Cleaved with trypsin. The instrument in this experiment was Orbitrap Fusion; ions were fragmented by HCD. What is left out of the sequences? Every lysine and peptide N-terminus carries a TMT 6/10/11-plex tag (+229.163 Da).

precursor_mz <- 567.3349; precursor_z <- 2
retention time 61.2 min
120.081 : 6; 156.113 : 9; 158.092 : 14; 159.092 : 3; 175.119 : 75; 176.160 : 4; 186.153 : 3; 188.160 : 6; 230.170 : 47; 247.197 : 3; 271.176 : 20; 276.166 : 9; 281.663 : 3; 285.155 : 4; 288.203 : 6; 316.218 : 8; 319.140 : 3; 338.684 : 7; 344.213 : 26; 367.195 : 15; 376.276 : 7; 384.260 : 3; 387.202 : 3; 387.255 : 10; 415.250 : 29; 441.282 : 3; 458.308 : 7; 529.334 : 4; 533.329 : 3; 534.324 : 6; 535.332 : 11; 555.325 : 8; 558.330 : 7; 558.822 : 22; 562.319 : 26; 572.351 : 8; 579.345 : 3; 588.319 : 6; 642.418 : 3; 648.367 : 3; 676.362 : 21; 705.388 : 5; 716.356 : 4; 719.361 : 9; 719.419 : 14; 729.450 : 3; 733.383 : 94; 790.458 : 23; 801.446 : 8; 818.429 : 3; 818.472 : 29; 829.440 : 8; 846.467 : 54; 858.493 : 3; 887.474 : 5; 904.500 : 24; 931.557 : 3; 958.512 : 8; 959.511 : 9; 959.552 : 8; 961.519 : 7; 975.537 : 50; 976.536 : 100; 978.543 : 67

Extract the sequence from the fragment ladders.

The uncharged mass of the precursor at m/z 567.3349 (2+) is 1132.655 Da.

y series | from C-terminus | start H2O + H+ (19.018):
y1 175.119: +156.101 = R
y2 288.203: +113.084 = L/I
y4 458.308: +170.105 = a mass that would fit A + V, or G + L/I
y5 572.351: +114.043 = N
y6 719.419: +147.068 = F
y7 790.458: +71.039 = A
Between the last y ion and the whole peptide (MH+): 343.20 = N with the terminal +229.16

The b ladder begins at 1.007 (a proton) and is read from the N-terminus:
b1 344.213: +343.206 = N with the terminal +229.16
b2 415.250: +71.037 = A
b3 562.319: +147.069 = F
b4 676.362: +114.043 = N
b5 733.383: +57.021 = G
b6 846.467: +113.084 = L/I
b7 959.552: +113.085 = L/I
What is left from the last b ion to MH+ less water: 156.10 = R

Match: NAFNGLLR, calculated mass 1132.656 Da. Note that the steps do not separate L from I.

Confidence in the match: 0.99
Identified fragments:
m/z 175.12: y1
m/z 288.20: y2
m/z 458.31: y4
m/z 572.35: y5
m/z 719.42: y6
m/z 790.46: y7
m/z 344.21: b1
m/z 415.25: b2
m/z 562.32: b3
m/z 676.36: b4
m/z 733.38: b5
m/z 846.47: b6
m/z 959.55: b7
m/z 158.09: y1-NH3
m/z 271.18: y2-NH3
m/z 384.26: y3-NH3
m/z 441.28: y4-NH3
m/z 555.33: y5-NH3
m/z 716.36: b5-NH3
m/z 829.44: b6-NH3
m/z 316.22: a1
m/z 387.26: a2
m/z 534.32: a3
m/z 648.37: a4
m/z 705.39: a5
m/z 818.47: a6
m/z 931.56: a7
m/z 558.33: precursor-H2O^2
m/z 558.82: precursor-NH3^2
m/z 285.16: NGL internal
m/z 319.14: FNG internal
m/z 120.08: immonium F
m/z 230.17: cleaved tag